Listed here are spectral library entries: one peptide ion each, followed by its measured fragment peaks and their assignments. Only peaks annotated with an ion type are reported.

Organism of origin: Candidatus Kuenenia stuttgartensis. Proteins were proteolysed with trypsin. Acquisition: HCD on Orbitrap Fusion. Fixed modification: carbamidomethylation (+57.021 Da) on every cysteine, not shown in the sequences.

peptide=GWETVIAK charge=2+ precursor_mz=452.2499
216.114,100 [a2]
660.397,83 [y6]
244.110,61 [b2]
218.151,37 [y2]
531.353,32 [y5]
331.236,31 [y3]
312.157,30 [internal ETV-H2O]
330.168,28 [internal ETV]
642.386,22 [y6-H2O]
147.114,16 [y1]
201.125,16 [y2-NH3]
129.103,11 [y1-H2O]
213.088,10 [internal ET-H2O]
430.305,10 [y4]
443.253,9 [p-H2O++]
159.093,8 [immonium W]
231.099,7 [internal ET]
314.209,7 [y3-NH3]
130.087,6 [y1-NH3]
200.141,6 [y2-H2O]
415.230,5 [y7-NH3++]
157.135,5 [internal IA-CO]
226.099,3 [b2-H2O]
185.166,3 [internal VI-CO]
385.247,3 [internal TVIA]
185.130,3 [internal IA]
213.161,2 [internal VI]
456.190,2 [b4-H2O]
373.153,2 [b3]
Reliability: 0.99

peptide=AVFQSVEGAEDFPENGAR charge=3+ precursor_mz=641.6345
643.319,100 [y6]
120.082,41 [immonium F]
322.163,32 [y6++]
790.388,18 [y7]
417.223,15 [y4]
905.416,15 [y8]
546.266,15 [y5]
276.136,10 [internal FQ]
143.119,8 [a2]
175.120,5 [y1]
1034.458,5 [y9]
626.292,5 [y6-NH3]
171.114,5 [b2]
395.698,4 [y7++]
245.078,4 [internal ED]
533.275,4 [b5]
1162.519,4 [y11]
303.179,4 [y3]
614.334,3 [b6-H2O]
227.068,3 [internal ED-H2O]
818.408,3 [b8]
227.104,3 [internal PE]
345.158,3 [internal FQS-H2O]
199.109,3 [internal PE-CO]
373.137,3 [internal GAED]
446.242,3 [b4]
889.447,3 [b9]
515.265,2 [b5-H2O]
632.343,2 [b6]
871.435,2 [b9-H2O]
1016.449,2 [y9-H2O]
363.168,2 [internal FQS]
318.183,2 [b3]
761.386,2 [b7]
1133.517,2 [b11]
1291.562,2 [y12]
316.116,2 [internal AED]
528.255,2 [y5-H2O]
187.109,2 [internal SV]
258.110,2 [internal EGA]
201.088,2 [internal AE]
Reliability: 0.99

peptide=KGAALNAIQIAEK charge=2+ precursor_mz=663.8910
129.103,100 [y1-H2O]
867.510,89 [b9]
1198.686,78 [y12]
886.504,75 [y8]
147.114,73 [y1]
347.194,71 [y3]
739.450,51 [b8]
999.589,47 [y9]
258.146,42 [y2-H2O]
980.594,41 [b10]
276.157,41 [y2]
1051.632,41 [b11]
460.279,40 [y4]
655.382,39 [p-NH3++]
441.285,37 [b5]
772.461,36 [y7]
626.366,36 [b7]
1180.676,32 [b12]
1070.627,30 [y10]
588.339,29 [y5]
434.258,28 [b9++]
130.087,28 [y1-NH3]
701.423,27 [y6]
328.200,27 [b4]
240.136,24 [b3-NH3]
1141.665,22 [y11]
201.088,22 [internal AE]
313.189,17 [internal AIQ]
654.890,16 [p-H2O++]
413.290,16 [a5]
370.229,15 [b8++]
257.163,14 [b3]
555.328,12 [b6]
850.483,12 [b9-NH3]
Reliability: 0.99

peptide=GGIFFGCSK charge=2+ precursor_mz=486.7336
745.338,100 [y6]
598.269,96 [y5]
451.199,71 [y4]
120.082,45 [immonium F]
133.044,40 [immonium C(cam)]
228.136,24 [b3]
129.103,22 [y1-H2O]
234.146,19 [y2]
394.178,14 [y3]
147.114,10 [y1]
216.136,8 [y2-H2O]
365.130,8 [internal FGC]
200.141,7 [a3]
352.168,5 [internal FFG]
130.087,5 [y1-NH3]
Reliability: 0.99